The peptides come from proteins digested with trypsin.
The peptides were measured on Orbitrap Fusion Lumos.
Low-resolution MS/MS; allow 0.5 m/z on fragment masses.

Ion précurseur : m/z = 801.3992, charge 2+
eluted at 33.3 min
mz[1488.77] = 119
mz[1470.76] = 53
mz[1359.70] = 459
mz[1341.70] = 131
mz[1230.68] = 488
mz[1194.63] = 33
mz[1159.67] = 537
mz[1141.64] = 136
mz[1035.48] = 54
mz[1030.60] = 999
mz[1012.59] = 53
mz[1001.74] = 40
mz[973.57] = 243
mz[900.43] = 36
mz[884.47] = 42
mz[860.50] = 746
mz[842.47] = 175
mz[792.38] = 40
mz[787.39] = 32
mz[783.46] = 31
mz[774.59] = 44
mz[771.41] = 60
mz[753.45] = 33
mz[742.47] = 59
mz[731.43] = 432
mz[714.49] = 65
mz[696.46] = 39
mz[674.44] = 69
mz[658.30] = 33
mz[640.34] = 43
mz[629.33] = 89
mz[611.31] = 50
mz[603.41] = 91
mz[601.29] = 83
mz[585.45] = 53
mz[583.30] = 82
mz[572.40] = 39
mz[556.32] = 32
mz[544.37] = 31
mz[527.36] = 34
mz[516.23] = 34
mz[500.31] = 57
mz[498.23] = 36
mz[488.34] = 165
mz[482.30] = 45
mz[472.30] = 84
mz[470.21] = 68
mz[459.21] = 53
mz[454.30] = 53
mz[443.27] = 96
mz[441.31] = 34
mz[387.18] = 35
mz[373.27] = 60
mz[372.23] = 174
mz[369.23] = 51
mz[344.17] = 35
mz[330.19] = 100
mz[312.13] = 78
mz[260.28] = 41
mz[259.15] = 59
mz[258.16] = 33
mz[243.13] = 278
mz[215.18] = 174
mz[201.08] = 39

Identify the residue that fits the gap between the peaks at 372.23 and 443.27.
Between the peaks lies a gap of 71.04, matching alanine (A), for which the residue mass is 71.04.

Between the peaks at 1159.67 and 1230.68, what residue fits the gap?
The peaks are 71.01 apart, matching alanine (A) with residue mass 71.04.

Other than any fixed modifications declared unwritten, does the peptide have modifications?
None.

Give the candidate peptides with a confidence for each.
IEEAEGIEGADDLLK [confident, 99%]

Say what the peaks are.
- y2 +LK, 260.28
- y4 +DL, 488.34
- y5 +D, 603.41
- y6 +A, 674.44
- y7 +G, 731.43
- y8 +E, 860.50
- y9 +I, 973.57
- y10 +G, 1030.60
- y11 +E, 1159.67
- y12 +A, 1230.68
- y13 +E, 1359.70
- y14 +E, 1488.77
- b2 +IE, 243.13
- b3 +E, 372.23
- b4 +A, 443.27
- b5 +E, 572.40
- b6 +G, 629.33
- b7 +I, 742.47
- y5-H2O, 585.45
- y8-H2O, 842.47
- y10-H2O, 1012.59
- y11-H2O, 1141.64
- y13-H2O, 1341.70
- y14-H2O, 1470.76
- b6-H2O, 611.31
- a2, 215.18
- a3, 344.17
- a5, 544.37
- a6, 601.29

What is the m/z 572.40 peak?
The peak at m/z 572.40 is the ion b5, which here means the first 5 residues (IEEAE), charge 1+.

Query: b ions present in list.
b2, b3, b4, b5, b6 and b7.